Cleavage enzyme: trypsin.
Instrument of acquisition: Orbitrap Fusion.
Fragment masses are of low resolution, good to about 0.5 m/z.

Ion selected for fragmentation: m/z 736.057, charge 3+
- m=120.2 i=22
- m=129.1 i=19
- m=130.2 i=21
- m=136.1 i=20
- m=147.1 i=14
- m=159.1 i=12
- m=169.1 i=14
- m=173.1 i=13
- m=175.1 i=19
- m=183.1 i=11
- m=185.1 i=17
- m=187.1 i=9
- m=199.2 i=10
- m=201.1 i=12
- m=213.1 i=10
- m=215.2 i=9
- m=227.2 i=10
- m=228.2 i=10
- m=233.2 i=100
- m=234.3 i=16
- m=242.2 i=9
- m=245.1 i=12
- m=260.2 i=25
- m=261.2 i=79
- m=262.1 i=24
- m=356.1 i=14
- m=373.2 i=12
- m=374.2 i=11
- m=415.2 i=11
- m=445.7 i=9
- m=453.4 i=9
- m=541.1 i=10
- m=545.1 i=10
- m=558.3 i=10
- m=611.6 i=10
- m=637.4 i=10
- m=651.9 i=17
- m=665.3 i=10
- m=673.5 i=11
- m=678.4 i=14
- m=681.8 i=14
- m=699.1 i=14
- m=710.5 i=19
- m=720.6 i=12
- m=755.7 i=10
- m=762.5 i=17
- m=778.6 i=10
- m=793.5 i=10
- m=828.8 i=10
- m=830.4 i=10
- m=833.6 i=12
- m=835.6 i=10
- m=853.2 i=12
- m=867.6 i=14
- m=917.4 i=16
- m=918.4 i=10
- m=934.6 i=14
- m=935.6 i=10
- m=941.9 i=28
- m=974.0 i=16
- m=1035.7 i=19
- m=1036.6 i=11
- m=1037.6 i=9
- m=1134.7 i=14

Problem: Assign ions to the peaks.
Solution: y1 (147.1), y2 (260.2), y3 (373.2), y5 (558.3), y7 (762.5), y8 (833.6), y9 (934.6), y10 (1035.7), y11 (1134.7), y16++ (867.6), b2 (261.2), y1-H2O (129.1), y2-H2O (242.2), b12-H2O++ (678.4), a2 (233.2), b17++ or y17++ (917.4), b18++ or y18++ (974.0), immonium F (120.2), y9 isotope (935.6), y10 isotope (1036.6)

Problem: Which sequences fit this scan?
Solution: IFIVDEAHM(ox)VTTAGFNALLK (99%)